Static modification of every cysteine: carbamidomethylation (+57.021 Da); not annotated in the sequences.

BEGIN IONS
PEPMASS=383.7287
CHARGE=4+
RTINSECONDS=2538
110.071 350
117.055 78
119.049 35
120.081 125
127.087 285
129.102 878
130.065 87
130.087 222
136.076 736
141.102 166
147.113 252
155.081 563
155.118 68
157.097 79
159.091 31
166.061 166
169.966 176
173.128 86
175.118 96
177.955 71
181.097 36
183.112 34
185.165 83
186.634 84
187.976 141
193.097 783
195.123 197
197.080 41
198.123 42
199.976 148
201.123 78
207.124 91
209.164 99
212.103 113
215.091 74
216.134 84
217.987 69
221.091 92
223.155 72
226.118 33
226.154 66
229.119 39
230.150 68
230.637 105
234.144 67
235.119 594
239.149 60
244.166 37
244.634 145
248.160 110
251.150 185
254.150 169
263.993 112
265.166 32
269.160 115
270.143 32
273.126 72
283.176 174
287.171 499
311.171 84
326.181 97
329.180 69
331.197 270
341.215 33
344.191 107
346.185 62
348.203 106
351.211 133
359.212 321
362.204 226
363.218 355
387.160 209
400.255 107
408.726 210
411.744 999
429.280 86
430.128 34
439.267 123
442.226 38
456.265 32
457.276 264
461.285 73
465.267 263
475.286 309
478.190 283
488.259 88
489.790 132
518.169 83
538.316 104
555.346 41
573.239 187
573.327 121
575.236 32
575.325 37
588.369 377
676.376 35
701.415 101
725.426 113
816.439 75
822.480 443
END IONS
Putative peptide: KSALGPGVPHIINTK - 99%
PTMs: none | Chemical formula: C69H118N20O19 | Error: -1.6 ppm | Intensity explained: 46% | Bonds covered: 12 of 14 | Taxon: Homo sapiens | Precursor neutral mass: 1530.886 Da
Peak labels: 110.071 -> imm(H), 129.102 -> y1-H2O, 130.087 -> y1-NH3, 147.113 -> y1, 198.123 -> b2-H2O, 212.103 -> int. GPG, 216.134 -> b2, 230.150 -> y2-H2O, 248.160 -> y2, 254.150 -> int. PGV, 269.160 -> b3-H2O, 270.143 -> b3-NH3, 287.171 -> b3, 311.171 -> int. GPGV, 329.180 -> int. INT, 341.215 -> int. IIN, 344.191 -> y3-H2O, 348.203 -> int. PHI, 359.212 -> y10+++, 362.204 -> y3, 363.218 -> y6++, 400.255 -> b4, 411.744 -> y7++, 429.280 -> a5, 439.267 -> b5-H2O, 457.276 -> b5, 461.285 -> int. PHII, 475.286 -> y4, 488.259 -> int. PGVPH, 489.790 -> y9++, 538.316 -> y10++, 575.325 -> int. PHIIN, 588.369 -> y5, 676.376 -> int. PHIINT, 725.426 -> y6, 822.480 -> y7

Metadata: In terms of species, the sample is from Homo sapiens. Experimental condition: method: label-free. The enzyme used for digestion was trypsin. Fragmentation technique: HCD.